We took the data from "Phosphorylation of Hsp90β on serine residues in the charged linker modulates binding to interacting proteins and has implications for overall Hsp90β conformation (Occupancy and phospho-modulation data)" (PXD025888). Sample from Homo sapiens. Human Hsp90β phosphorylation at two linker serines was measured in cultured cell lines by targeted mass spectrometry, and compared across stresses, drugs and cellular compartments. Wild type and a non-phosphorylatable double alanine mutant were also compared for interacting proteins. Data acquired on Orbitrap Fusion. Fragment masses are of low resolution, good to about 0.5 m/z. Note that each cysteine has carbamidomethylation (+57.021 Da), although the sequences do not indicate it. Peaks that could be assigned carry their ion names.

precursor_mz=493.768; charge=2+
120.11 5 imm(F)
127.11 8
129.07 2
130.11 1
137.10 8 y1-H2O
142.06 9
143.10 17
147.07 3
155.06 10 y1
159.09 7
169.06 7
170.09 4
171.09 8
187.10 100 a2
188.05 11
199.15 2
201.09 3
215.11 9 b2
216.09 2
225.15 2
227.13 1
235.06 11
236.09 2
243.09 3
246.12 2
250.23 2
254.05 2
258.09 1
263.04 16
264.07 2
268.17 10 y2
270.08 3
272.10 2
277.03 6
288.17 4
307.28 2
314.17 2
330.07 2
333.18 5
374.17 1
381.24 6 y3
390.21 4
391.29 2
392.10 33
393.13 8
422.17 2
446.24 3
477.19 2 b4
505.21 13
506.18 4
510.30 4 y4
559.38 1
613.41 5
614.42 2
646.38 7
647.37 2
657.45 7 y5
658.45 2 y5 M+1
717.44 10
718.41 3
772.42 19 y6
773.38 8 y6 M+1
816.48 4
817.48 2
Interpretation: DVDFELIK(+8)
Est. probability: 0.99
Modifications: a heavy SILAC label on K8; Formula: C39[13C]6H71N7[15N]2O15; Calculated mass: 985.5212 Da; Intensity explained: 42%; Cleavages seen: 6 of 7; Protein: T-complex protein 1 subunit epsilon (CCT5, P48643); Species: Homo sapiens; Precursor neutral mass: 985.521 Da